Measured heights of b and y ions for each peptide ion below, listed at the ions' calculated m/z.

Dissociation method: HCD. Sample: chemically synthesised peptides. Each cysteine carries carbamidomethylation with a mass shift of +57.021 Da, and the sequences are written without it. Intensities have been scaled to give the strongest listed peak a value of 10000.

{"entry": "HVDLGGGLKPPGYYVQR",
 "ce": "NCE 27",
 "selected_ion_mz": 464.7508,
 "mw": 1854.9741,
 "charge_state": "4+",
 "peak_list": [[175.119, 815, "y1"], [201.627, 399, "y3++"], [237.135, 1609, "b2"], [261.637, 359, "b5++"], [283.158, 1483, "y4++"], [290.148, 195, "b6++"], [303.178, 3757, "y2"], [352.162, 1804, "b3"], [364.690, 335, "y5++"], [402.246, 6934, "y3"], [464.586, 609, "y13+++"], [465.246, 2683, "b4"], [487.775, 950, "b10++"], [490.253, 1364, "y8++"], [522.267, 1056, "b5"], [554.301, 844, "y9++"], [564.812, 7964, "b12++"], [565.309, 9873, "y4"], [579.289, 568, "b6"], [610.843, 191, "y10++"], [636.310, 642, "b7"], [639.354, 619, "y11++"], [646.343, 10000, "b13++"], [667.864, 658, "y12++"], [696.375, 327, "y13++"], [727.875, 2062, "b14++"], [728.373, 1906, "y5"], [749.394, 1151, "b8"], [785.394, 379, "y6"], [877.489, 481, "b9"], [882.447, 257, "y7"], [979.500, 846, "y8"]]}

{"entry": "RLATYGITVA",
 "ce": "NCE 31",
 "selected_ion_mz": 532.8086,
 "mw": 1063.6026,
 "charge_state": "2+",
 "peak_list": [[189.123, 3486, "y2"], [270.192, 121, "b2"], [290.171, 560, "y3"], [303.174, 127, "b5++"], [331.685, 1368, "b6++"], [341.230, 408, "b3"], [388.227, 271, "b7++"], [438.751, 3777, "b8++"], [442.277, 1157, "b4"], [488.285, 74, "b9++"], [605.341, 3076, "b5"], [662.362, 9902, "b6"], [775.446, 7334, "b7"], [876.494, 10000, "b8"], [975.562, 307, "b9"]]}

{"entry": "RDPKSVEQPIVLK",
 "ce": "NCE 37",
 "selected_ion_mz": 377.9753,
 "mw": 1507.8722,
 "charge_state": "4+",
 "peak_list": [[147.113, 4260, "y1"], [180.136, 43, "y3++"], [249.145, 117, "b4++"], [260.197, 3362, "y2"], [272.135, 10000, "b2"], [285.205, 556, "y5++"], [292.661, 341, "b5++"], [342.195, 1191, "b6++"], [359.265, 2217, "y3"], [369.188, 1044, "b3"], [384.212, 241, "b10+++"], [406.717, 534, "b7++"], [470.746, 207, "b8++"], [472.349, 772, "y4"], [497.283, 1606, "b4"], [519.272, 94, "b9++"], [569.402, 820, "y5"], [584.315, 469, "b5"], [625.349, 96, "b11++"], [683.383, 233, "b6"], [812.426, 105, "b7"]]}

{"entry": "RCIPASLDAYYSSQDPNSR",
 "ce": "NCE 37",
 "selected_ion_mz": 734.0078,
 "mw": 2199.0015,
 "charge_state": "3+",
 "peak_list": [[175.119, 571, "y1"], [262.151, 331, "y2"], [264.142, 113, "b4++"], [317.139, 393, "b2"], [343.176, 172, "b6++"], [376.194, 101, "y3"], [430.223, 1730, "b3"], [457.232, 483, "b8++"], [473.247, 10000, "y4"], [588.274, 880, "y5"], [598.313, 1573, "b5"], [685.345, 1896, "b6"], [716.332, 568, "y6"], [798.429, 192, "b7"], [803.364, 1292, "y7"], [890.396, 2666, "y8"], [913.456, 4846, "b8"], [984.493, 2922, "b9"], [1053.460, 1936, "y9"], [1147.556, 1316, "b10"], [1216.523, 495, "y10"], [1287.560, 134, "y11"]]}

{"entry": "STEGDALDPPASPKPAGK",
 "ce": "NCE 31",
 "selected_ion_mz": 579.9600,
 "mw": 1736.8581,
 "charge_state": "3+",
 "peak_list": [[147.113, 116, "y1"], [189.087, 1095, "b2"], [204.134, 94, "y2"], [275.171, 42, "y3"], [299.190, 34, "y6++"], [318.130, 137, "b3"], [342.706, 82, "y7++"], [372.224, 492, "y4"], [375.151, 106, "b4"], [426.751, 736, "y9++"], [475.277, 10000, "y10++"], [490.178, 188, "b5"], [500.319, 45, "y5"], [532.790, 972, "y11++"], [561.215, 140, "b6"], [589.332, 345, "y12++"], [597.372, 426, "y6"], [624.851, 412, "y13++"], [674.299, 69, "b7"], [682.364, 194, "y14++"], [684.404, 283, "y7"], [710.875, 762, "y15++"], [755.441, 274, "y8"], [775.396, 490, "y16++"], [789.326, 131, "b8"], [852.494, 1004, "y9"], [949.547, 2389, "y10"], [1064.573, 359, "y11"], [1177.658, 54, "y12"]]}